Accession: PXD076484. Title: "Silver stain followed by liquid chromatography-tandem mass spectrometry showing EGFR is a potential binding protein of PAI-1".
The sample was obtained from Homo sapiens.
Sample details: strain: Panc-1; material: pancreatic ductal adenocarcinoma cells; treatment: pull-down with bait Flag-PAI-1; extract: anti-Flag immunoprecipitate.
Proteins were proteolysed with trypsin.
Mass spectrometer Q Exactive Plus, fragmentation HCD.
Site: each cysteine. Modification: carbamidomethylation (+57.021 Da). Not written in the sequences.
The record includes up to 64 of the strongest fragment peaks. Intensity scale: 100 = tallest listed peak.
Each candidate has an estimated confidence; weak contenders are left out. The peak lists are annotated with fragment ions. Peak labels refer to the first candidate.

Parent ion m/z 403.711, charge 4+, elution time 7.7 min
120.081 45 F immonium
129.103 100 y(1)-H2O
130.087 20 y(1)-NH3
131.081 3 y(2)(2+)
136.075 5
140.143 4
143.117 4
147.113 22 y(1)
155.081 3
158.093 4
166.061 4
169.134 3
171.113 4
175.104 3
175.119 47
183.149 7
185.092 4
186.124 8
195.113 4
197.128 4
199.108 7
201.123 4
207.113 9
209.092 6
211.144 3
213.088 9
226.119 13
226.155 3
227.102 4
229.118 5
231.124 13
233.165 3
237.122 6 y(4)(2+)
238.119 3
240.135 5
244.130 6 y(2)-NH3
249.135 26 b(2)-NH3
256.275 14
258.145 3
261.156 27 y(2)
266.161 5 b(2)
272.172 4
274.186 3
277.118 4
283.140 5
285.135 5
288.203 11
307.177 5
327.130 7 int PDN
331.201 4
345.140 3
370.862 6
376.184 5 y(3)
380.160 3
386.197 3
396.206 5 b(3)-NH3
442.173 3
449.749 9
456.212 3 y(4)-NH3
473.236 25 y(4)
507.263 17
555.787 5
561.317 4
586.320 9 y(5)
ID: KHFEANNGKLPDNK
Est. probability: 90%
Mods: none; Formula: C70H110N22O22; Theoretical neutral mass: 1610.8165 Da; Share of listed intensity explained: 50%; Bonds covered: 6 of 13; Protein's organism: Homo sapiens; Order not shown by the fragments: K1-H2, F3-K9